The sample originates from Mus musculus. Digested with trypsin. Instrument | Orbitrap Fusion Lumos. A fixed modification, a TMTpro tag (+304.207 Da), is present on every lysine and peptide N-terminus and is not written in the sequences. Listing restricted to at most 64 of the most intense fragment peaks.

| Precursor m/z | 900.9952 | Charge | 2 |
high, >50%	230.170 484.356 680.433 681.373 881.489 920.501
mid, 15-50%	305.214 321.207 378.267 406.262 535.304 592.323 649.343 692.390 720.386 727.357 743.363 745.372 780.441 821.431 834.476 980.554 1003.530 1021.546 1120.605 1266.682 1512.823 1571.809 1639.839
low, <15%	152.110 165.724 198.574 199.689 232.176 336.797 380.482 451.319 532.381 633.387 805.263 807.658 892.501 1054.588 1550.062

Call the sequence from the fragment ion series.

Precursor (2+) at m/z 900.9952: neutral mass 1799.976 Da.

The y ladder begins at 19.018 (water plus a proton) and is read from the C-terminus:
y ion 681.373: +662.355 = an unresolved gap
y ion 780.441: +99.068 = V
y ion 881.489: +101.048 = T
y ion 980.554: +99.065 = V
y ion 1266.682: +286.128 = an unresolved gap
Step from the final y ion to the whole peptide (MH+): 534.30 = possibly E + T, or M + V, after taking off the terminal +304.21 (order not shown)

b series, read from the N-terminus, beginning at a proton (1.007):
b1 406.262: +405.255 = T with the terminal +304.21
b2 535.304: +129.042 = E
b3 592.323: +57.019 = G
b4 649.343: +57.020 = G
b5 720.386: +71.043 = A
b6 821.431: +101.045 = T
b7 920.501: +99.070 = V
b8 1021.546: +101.045 = T
b9 1120.605: +99.059 = V
From the last b ion to the whole peptide (MH+ - H2O): 662.37 = an unresolved gap

The steps fix TEGGATVTV{662.355}, where a mass stands for residues that they leave open.

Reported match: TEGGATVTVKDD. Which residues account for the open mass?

K(tmtpro)DD accounts for the 662.355 gap (calc. 662.356).
Peptide mass: 1799.976 Da (calculated).

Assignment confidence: 0.99
Assigned peaks:
681.37 y3
780.44 y4
881.49 y5
980.55 y6
1266.68 y10
406.26 b1
535.30 b2
592.32 b3
649.34 b4
720.39 b5
821.43 b6
920.50 b7
1021.55 b8
1120.61 b9
834.48 b11++
1003.53 b8-H2O
378.27 a1
692.39 a5
892.50 a7
532.38 internal-VK
305.21 intact tag